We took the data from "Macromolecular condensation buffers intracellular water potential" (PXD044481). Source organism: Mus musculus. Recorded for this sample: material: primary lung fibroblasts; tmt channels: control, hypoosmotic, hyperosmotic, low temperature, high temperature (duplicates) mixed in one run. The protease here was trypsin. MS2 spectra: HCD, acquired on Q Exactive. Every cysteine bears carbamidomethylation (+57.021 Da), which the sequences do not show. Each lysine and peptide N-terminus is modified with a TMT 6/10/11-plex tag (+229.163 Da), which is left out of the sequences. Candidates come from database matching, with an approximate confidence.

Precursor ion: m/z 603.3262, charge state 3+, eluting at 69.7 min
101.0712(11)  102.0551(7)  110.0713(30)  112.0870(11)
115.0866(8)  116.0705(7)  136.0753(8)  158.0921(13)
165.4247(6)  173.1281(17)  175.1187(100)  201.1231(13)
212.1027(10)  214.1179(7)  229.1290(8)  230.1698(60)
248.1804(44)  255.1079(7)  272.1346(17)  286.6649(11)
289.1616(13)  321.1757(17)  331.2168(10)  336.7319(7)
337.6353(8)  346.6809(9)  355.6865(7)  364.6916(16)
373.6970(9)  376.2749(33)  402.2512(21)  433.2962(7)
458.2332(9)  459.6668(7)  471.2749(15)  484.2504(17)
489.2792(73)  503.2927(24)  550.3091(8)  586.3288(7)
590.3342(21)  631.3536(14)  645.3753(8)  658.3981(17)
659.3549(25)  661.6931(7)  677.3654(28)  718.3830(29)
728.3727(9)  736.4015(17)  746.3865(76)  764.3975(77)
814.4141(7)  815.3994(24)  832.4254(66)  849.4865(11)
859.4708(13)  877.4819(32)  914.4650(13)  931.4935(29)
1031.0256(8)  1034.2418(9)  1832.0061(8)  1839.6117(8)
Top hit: TASTSSLVNSQTLNR (prob. 0.99)
Modified residues: only the fixed ones
Error: -3.9 ppm
Explained intensity: 64%
Cleavages seen: 12 of 14
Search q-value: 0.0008
Source protein: TGF-beta-activated kinase 1 and MAP3K7-binding protein 2 (Tab2, Q99K90)
Position in protein: 348-362
Species: Mus musculus
Observed mass: 1806.957 Da
Matched peaks: immonium Q 101.0712; immonium R-NH3 112.0870; y1-NH3+ 158.0921; internal SL-CO 173.1281; y1+ 175.1187; internal SL 201.1231; internal VN 214.1179; whole tag 230.1698; y2-NH3+ 272.1346; y2+ 289.1616; b1+ 331.2168; b2+ 402.2512; b3-H2O+ 471.2749; y4+ 503.2927; b4+ 590.3342; y5+ 631.3536; b5-H2O+ 659.3549; b5+ 677.3654; y6+ 718.3830; a6+ 736.4015; b6-H2O+ 746.3865; b6+ 764.3975; y7-H2O+ 814.4141; y7-NH3+ 815.3994; y7+ 832.4254; a7+ 849.4865; b7-H2O+ 859.4708; b7+ 877.4819; y8-NH3+ 914.4650; y8+ 931.4935